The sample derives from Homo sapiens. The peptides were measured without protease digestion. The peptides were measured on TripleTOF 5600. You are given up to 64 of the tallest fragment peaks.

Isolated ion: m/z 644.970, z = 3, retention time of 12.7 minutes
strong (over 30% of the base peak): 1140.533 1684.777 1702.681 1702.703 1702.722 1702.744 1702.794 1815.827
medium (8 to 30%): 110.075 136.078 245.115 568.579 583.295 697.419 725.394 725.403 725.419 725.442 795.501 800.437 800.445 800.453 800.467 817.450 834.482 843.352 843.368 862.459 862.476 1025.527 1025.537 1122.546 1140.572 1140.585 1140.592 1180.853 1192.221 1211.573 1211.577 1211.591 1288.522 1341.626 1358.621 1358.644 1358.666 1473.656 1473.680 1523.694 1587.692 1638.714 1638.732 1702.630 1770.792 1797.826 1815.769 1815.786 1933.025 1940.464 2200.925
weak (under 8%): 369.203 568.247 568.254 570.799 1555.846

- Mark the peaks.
  Y immonium (136.078) | b6 (725.403) | b14-NH3²⁺ (843.352) | b7 (862.459) | b8 (1025.527) | b9-H2O (1122.546) | b10 (1211.591) | b11 (1358.621) | b12 (1473.656) | b13-CH4SO (1523.694) | b13 (1587.692) | b14-CH4SO (1638.732) | b14 (1702.722) | b15 (1815.827)

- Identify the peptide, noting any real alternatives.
  1. QLRQQAHYDAM[Oxidation]DNDIV [99%]

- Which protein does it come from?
  Golgi integral membrane protein 4 (GOLIM4, O00461), residues 476 to 491.

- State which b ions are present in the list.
  b6, b7, b8, b10, b11, b12, b13, b14 and b15.

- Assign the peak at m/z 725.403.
  The signal at m/z 725.403 is annotated b6: the first 6 residues (QLRQQA), charge 1+.